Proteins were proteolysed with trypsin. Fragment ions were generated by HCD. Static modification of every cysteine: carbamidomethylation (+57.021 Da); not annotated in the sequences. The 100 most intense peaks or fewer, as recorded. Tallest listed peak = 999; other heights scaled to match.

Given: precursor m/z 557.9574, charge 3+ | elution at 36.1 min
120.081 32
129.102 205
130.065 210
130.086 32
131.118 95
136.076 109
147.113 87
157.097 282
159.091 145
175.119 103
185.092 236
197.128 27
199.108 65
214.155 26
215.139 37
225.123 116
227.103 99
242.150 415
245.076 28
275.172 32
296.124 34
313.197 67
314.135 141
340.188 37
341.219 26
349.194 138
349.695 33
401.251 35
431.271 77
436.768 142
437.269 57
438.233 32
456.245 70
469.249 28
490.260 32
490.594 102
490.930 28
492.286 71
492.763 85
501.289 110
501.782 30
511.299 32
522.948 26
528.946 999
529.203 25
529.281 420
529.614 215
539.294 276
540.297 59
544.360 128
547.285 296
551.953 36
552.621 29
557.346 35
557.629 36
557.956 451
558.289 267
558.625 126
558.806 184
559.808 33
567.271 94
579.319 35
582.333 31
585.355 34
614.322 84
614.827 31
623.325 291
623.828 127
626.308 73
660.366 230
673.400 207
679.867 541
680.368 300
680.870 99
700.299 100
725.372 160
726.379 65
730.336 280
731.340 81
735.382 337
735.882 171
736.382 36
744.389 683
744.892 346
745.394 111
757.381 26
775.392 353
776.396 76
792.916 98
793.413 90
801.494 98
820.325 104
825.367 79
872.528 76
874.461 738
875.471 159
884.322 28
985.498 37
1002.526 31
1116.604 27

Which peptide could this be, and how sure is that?
SPQ(deam)LEDEAKELQKR (almost certain)

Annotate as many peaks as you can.
- a2, 157.10
- y1, 175.12
- b2, 185.09
- b3-H2O, 296.12
- b3, 314.14
- internal-PQ(deam)L, 340.19
- y6^2, 401.25
- y3, 431.27
- y7^2, 436.77
- y7^2 M+1, 437.27
- y8-H2O^2, 492.29
- y8^2, 501.29
- y13^3, 528.95
- y13^3 M+1, 529.28
- y13^3 M+2, 529.61
- y4, 544.36
- parent-H2O^3, 551.95
- parent^3, 557.96
- parent^3 M+1, 558.29
- parent^3 M+2, 558.63
- y10-H2O^2, 614.32
- y10-H2O^2 M+1, 614.83
- y10^2, 623.33
- y10^2 M+1, 623.83
- y5, 673.40
- y11^2, 679.87
- y11^2 M+1, 680.37
- y11^2 M+2, 680.87
- y12-H2O^2, 735.38
- y12-H2O^2 M+1, 735.88
- y12-H2O^2 M+2, 736.38
- y12^2, 744.39
- y12^2 M+1, 744.89
- y12^2 M+2, 745.39
- y13^2, 792.92
- y13^2 M+1, 793.41
- y6, 801.49
- y7, 872.53
- y9, 1116.60